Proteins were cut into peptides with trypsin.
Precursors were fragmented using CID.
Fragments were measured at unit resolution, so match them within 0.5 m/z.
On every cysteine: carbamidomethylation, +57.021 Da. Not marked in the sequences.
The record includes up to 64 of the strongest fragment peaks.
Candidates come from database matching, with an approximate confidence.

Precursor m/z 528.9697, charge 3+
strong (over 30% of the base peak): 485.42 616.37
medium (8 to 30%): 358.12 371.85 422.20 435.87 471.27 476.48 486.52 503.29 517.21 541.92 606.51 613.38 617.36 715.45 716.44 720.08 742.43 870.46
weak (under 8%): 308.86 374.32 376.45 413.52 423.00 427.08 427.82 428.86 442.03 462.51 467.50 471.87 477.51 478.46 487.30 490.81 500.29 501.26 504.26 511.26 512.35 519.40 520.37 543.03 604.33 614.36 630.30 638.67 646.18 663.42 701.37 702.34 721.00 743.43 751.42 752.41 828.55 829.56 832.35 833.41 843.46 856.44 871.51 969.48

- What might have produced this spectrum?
  TREIIEQVLENIK
Confidence: confident

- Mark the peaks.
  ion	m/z
y3	374.32
y4	503.29
y5	616.37
y6	715.45
y6^2+	358.12
y7	843.46
y7^2+	422.20
b4	500.29
b5	613.38
b6^2+	371.85
b7	870.46
b7^2+	435.87
b8	969.48
b8^2+	485.42
b9^2+	541.92
b10^2+	606.51
b11^2+	663.42
b12^2+	720.08
b8-18^2+	476.48
b6 or y12^2+	742.43
b4 iso1	501.26
y4 iso1	504.26
b5 iso1	614.36
y5 iso1	617.36
y6 iso1	716.44
b7 iso1	871.51